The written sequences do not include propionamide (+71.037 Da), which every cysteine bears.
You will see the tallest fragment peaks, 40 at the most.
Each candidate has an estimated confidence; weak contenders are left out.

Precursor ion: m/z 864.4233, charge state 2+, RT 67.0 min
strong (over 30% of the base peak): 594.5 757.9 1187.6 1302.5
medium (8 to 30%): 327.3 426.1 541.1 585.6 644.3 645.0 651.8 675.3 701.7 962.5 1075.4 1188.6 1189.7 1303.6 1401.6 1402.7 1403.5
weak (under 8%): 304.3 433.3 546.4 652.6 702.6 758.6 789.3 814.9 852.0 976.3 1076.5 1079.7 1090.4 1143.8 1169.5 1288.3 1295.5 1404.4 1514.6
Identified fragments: 304.3: y2 | 433.3: y3 | 546.4: y4 | 675.3: y5 | 962.5: y8 | 1090.4: y9 | 1187.6: y10 | 594.5: y10++ | 1302.5: y11 | 651.8: y11++ | 1401.6: y12 | 701.7: y12++ | 1514.6: y13 | 757.9: y13++ | 327.3: b3 | 426.1: b4 | 541.1: b5 | 1295.5: b12 | 1169.5: y10-H2O | 1188.6: y10 isotope | 1303.6: y11 isotope | 1402.7: y12 isotope
Best hit: NVLVDPQTGEELEER
Match probability: 99%
Modified residues: none | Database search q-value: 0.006 | Cleavage: one end was not made by the enzyme

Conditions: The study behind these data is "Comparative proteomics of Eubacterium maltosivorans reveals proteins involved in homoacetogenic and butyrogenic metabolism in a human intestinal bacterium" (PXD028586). Taxon: Eubacterium maltosivorans. Eubacterium maltosivorans, a human intestinal acetogen, was grown on lactate plus acetate, on H2/CO2, or on glucose to find proteins involved in lactate use and in the Wood-Ljungdahl pathway. Cell proteomes from each growth condition (three biological replicates each) were compared. Cells harvested at late exponential phase; in-stage-tip preparation with DTT reduction, acrylamide alkylation, on-tip trypsin digestion on C18 membranes; nanoLC-MS/MS on an LTQ-Orbitrap XL. Conditions of this sample: material: cells; time: late exponential phase. Proteolysis: trypsin. MS2 fragmentation method: CID. Fragments were measured at unit resolution, so match them within 0.5 m/z.